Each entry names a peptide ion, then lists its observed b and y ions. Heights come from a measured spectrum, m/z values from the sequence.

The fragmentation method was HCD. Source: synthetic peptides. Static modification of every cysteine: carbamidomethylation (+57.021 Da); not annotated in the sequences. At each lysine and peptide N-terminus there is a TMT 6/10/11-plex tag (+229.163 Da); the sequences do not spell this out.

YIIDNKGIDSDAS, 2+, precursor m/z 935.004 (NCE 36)
393.2336: 57 [b1]
506.3176: 41 [b2]
603.3683: 14 [b6 2+]
619.4017: 19 [b3]
631.8791: 21 [b7 2+]
688.4211: 18 [b8 2+]
734.4286: 60 [b4]
745.9346: 98 [b9 2+]
789.4506: 8 [b10 2+]
846.9641: 100 [b11 2+]
848.4716: 6 [b5]
882.4826: 17 [b12 2+]
1021.5363: 9 [y8]
1135.5792: 25 [y9]
1250.6062: 7 [y10]
1363.6903: 8 [y11]
1476.7743: 5 [y12]

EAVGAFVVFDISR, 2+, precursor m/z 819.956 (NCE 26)
175.1190: 25 [y1]
262.1510: 6 [y2]
359.2128: 48 [b1]
375.2350: 100 [y3]
430.2499: 37 [b2]
490.2620: 7 [y4]
529.3184: 61 [b3]
586.3398: 12 [b4]
637.3304: 9 [y5]
657.3769: 22 [b5]
736.3988: 10 [y6]
804.4453: 25 [b6]
835.4672: 12 [y7]
903.5137: 31 [b7]
982.5356: 14 [y8]
1002.5822: 20 [b8]
1053.5728: 8 [y9]
1110.5942: 51 [y10]
1149.6505: 8 [b9]
1209.6626: 20 [y11]
1264.6775: 63 [b10]
1280.6997: 34 [y12]

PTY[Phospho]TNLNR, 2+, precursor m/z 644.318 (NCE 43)
175.1190: 100 [y1]
289.1619: 9 [y2]
402.2459: 8 [y3]
428.2707: 11 [b2]
516.2889: 7 [y4]
617.3365: 5 [y5]
671.3003: 12 [b3]
772.3480: 6 [b4]
860.3662: 4 [y6]
886.3909: 30 [b5]

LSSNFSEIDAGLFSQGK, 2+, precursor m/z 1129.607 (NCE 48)
343.2543: 100 [b1]
376.2757: 29 [y1]
430.2863: 61 [b2]
433.2972: 61 [y2]
517.3184: 37 [b3]
561.3558: 14 [y3]
631.3613: 81 [b4]
648.3878: 20 [y4]
778.4297: 32 [b5]
795.4562: 11 [y5]
865.4617: 28 [b6]
965.5618: 6 [y7]
994.5043: 26 [b7]
1036.5989: 4 [y8]
1222.6154: 16 [b9]

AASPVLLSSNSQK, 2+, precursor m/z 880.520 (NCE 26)
301.2073: 33 [b1]
372.2444: 45 [b2]
376.2757: 28 [y1]
459.2765: 100 [b3]
504.3343: 10 [y2]
591.3663: 15 [y3]
651.3849: 9 [y10 2+]
655.3976: 34 [b5]
694.9009: 3 [y11 2+]
705.4092: 12 [y4]
768.4817: 39 [b6]
792.4413: 23 [y5]
879.4733: 63 [y6]
881.5658: 46 [b7]
968.5978: 16 [b8]
992.5574: 38 [y7]
1055.6299: 4 [b9]
1105.6415: 33 [y8]
1169.6727: 6 [b10]
1204.7098: 4 [y9]
1256.7048: 5 [b11]
1301.7626: 72 [y10]
1384.7633: 10 [b12]
1388.7947: 30 [y11]
1459.8318: 22 [y12]

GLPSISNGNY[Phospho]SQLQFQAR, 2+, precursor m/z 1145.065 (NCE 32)
175.1190: 18 [y1]
246.1561: 8 [y2]
287.1917: 31 [b1]
374.2146: 11 [y3]
400.2757: 100 [b2]
497.3285: 3 [b3]
521.2831: 12 [y4]
584.3605: 20 [b4]
649.3416: 14 [y5]
697.4446: 23 [b5]
762.4257: 5 [y6]
784.4766: 10 [b6]
890.4843: 5 [y7]
898.5195: 12 [b7]
945.4307: 8 [y16 2+]
955.5410: 3 [b8]
977.5163: 9 [y8]
1001.9728: 2 [y17 2+]
1069.5840: 5 [b9]
1220.5460: 4 [y9]
1312.6136: 4 [b10]
1334.5889: 3 [y10]
1391.6104: 15 [y11]
1399.6456: 3 [b11]
1505.6533: 5 [y12]
1527.7042: 3 [b12]
1592.6853: 17 [y13]
1640.7882: 3 [b13]
1889.8541: 22 [y16]

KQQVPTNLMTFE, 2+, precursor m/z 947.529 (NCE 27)
148.0604: 1 [y1]
295.1288: 9 [y2]
396.1765: 5 [y3]
527.2170: 4 [y4]
570.8607: 6 [b6 2+]
587.4281: 9 [b1]
627.8821: 34 [b7 2+]
640.3011: 4 [y5]
684.4242: 84 [b8 2+]
715.4867: 3 [b2]
749.9445: 94 [b9 2+]
800.4683: 100 [b10 2+]
843.5453: 9 [b3]
942.6136: 49 [b4]
952.4445: 18 [y8]
1051.5128: 2 [y9]
1140.7141: 3 [b6]
1254.7571: 4 [b7]
1367.8411: 4 [b8]
1498.8816: 3 [b9]

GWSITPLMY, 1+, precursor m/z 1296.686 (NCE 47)
182.0812: 2 [y1]
287.1917: 100 [b1]
313.1216: 2 [y2]
473.2710: 78 [b2]
560.3030: 72 [b3]
673.3871: 7 [b4]
774.4348: 2 [b5]